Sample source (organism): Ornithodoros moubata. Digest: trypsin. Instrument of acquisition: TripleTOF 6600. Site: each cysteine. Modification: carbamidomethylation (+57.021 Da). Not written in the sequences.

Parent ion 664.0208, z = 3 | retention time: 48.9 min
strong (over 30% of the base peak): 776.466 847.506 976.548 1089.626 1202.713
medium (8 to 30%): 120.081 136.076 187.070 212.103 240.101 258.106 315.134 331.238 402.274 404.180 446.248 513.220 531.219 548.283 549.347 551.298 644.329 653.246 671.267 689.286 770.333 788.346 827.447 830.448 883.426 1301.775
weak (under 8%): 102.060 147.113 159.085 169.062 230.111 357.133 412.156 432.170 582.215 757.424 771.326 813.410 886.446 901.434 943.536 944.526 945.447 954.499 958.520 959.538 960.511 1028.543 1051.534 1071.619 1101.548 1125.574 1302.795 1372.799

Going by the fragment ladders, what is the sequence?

Neutral mass 1989.041 Da (precursor m/z 664.0208, 3+).

Reading from the C-terminal end, the y series starts at water plus a proton (19.018):
y1 147.113: +128.095 = K
y3 331.238: +184.125 = perhaps A + L/I (order unknown)
y4 402.274: +71.036 = A
y5 549.347: +147.073 = F
y7 776.466: +227.119 = perhaps A + R, or L/I + N, or Q + V (order unknown)
y8 847.506: +71.040 = A
y9 976.548: +129.042 = E
y10 1089.626: +113.078 = L/I
y11 1202.713: +113.087 = L/I
y12 1301.775: +99.062 = V
y13 1372.799: +71.024 = A
Last y ion to whole peptide (MH+): 617.25 = an unread stretch

b series from the N-terminal end, starting value H+ (1.007):
b 187.070: +186.063 = perhaps W, or A + D, or E + G (order unknown)
b 258.106: +71.036 = A
b 315.134: +57.028 = G
b 531.219: +216.085 = perhaps D + T, or E + S (order unknown)
b 689.286: +158.067 = perhaps A + S, or G + T (order unknown)
b 788.346: +99.060 = V
b 901.434: +113.088 = L/I

Across the two ladders, b 531.219 to the complement of y 1372.799: 87.04 = S

Together the steps give [186.063]AG[216.085]SAVLLEA[227.119]FA[184.125]K, with each open stretch written as its mass. Any L could be I.

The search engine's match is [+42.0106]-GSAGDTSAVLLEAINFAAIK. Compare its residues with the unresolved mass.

[+42.0106]-GS accounts for the 186.063 gap (calc. 186.064).
DT accounts for the 216.085 gap (calc. 216.075).
IN accounts for the 227.119 gap (calc. 227.127).
AI accounts for the 184.125 gap (calc. 184.121).
Whole peptide: calculated 1989.042 Da, measured 1989.041.

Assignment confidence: 0.99
Labelled peaks: 120.081 = imm. F; 147.113 = y1; 169.062 = b2-H2O; 187.070 = b2; 230.111 = a3; 240.101 = b3-H2O; 258.106 = b3; 315.134 = b4; 331.238 = y3; 402.274 = y4; 412.156 = b5-H2O; 446.248 = AINF internal; 531.219 = b6; 549.347 = y5; 671.267 = b8-H2O; 689.286 = b8; 770.333 = b9-H2O; 771.326 = b9-H2O isotope; 776.466 = y7; 788.346 = b9; 830.448 = y8-NH3; 847.506 = y8; 883.426 = b10-H2O; 901.434 = b10; 958.520 = y9-H2O; 959.538 = y9-NH3; 976.548 = y9; 1071.619 = y10-H2O; 1089.626 = y10; 1125.574 = b12-H2O; 1202.713 = y11; 1301.775 = y12; 1302.795 = y12 isotope; 1372.799 = y13